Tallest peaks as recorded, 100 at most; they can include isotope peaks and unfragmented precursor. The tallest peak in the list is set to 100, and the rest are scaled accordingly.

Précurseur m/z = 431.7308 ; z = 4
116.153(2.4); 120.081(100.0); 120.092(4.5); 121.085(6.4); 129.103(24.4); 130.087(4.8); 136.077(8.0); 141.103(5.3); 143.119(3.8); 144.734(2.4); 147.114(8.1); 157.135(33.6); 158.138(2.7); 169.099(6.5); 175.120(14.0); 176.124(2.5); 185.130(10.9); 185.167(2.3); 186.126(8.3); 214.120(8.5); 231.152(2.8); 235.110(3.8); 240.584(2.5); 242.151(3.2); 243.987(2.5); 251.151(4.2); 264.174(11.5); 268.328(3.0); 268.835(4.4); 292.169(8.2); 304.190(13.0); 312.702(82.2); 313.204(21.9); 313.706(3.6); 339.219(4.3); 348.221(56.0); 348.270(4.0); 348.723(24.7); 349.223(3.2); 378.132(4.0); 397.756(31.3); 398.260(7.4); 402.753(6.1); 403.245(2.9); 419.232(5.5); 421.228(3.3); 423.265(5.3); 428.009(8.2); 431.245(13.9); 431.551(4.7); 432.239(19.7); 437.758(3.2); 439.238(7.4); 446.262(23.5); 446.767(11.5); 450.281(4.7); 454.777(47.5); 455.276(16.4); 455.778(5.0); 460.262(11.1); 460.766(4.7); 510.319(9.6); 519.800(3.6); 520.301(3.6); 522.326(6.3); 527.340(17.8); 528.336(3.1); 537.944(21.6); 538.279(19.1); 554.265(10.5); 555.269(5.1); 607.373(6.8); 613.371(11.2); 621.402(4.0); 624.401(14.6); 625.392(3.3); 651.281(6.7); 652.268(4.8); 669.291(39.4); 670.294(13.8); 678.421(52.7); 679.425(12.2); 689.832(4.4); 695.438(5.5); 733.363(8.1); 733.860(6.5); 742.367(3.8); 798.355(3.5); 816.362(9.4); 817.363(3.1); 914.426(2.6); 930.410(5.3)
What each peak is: 120.081 is immonium F | 312.702 is y(5)++ | 348.221 is y(6)++ | 454.777 is y(8)++ | 669.291 is b(5) | 397.756 is y(7)++ | 348.723 is y(6)++ isotope | 446.262 is y(8)-NH3++ | 313.204 is y(5)++ isotope | 527.340 is y(4) | 455.276 is y(8)++ isotope | 624.401 is y(5) | 175.120 is y(1) | 670.294 is b(5) isotope | 304.190 is y(5)-NH3++ | 446.767 is y(8)-NH3++ isotope | 264.174 is y(4)++ | 554.265 is b(4) | 510.319 is y(4)-NH3 | 816.362 is b(6) | 214.120 is NV internal | 186.126 is NV-CO internal | 292.169 is b(2) | 136.077 is immonium Y | 439.238 is b(3) | 398.260 is y(7)++ isotope | 607.373 is y(5)-NH3 | 651.281 is b(5)-H2O | 169.099 is AP internal | 121.085 is immonium F isotope | 695.438 is y(6) | 141.103 is AP-CO internal | 930.410 is b(7) | 555.269 is b(4) isotope | 455.778 is y(8)++ 2nd isotope | 652.268 is b(5)-NH3 | 378.132 is FDD internal | 519.800 is y(9)-NH3++ | 520.301 is y(9)-NH3++ isotope | 313.706 is y(5)++ 2nd isotope | 798.355 is b(6)-H2O | 421.228 is b(3)-H2O | 349.223 is y(6)++ 2nd isotope | 817.363 is b(6) isotope | 176.124 is y(1) isotope
ID: KYFDDFNVAPPVRR
ID confidence: 0.99
Other possibilities: n/a
PTMs: none
Monoisotopic mass: 1722.8842 Da
Backbone bonds with an ion: 10 of 13
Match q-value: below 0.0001
Observed mass: 1722.894 Da
Order not fixed by the main ion series: K1-Y2, P11-R13
Further peaks fit a co-eluting peptide: ALGVVYLK (2+, m/z 431.78): 147.114 is y(1) | 185.130 is b(2) | 242.151 is b(3) | 423.265 is y(3) | 621.402 is y(5) | 678.421 is y(6)

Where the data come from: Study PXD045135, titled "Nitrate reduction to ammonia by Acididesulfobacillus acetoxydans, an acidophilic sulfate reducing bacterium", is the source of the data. The origin of the sample is Acididesulfobacillus acetoxydans. The sample: strain: DSM 29876; material: cells; medium: anoxic basal medium with glycerol and yeast extract; time: mid-exponential phase; treatment: nitrate as electron acceptor (20 mM nitrate). Protease used: trypsin. Mass spectrometer: Orbitrap Exploris 480. Fragmentation method: HCD.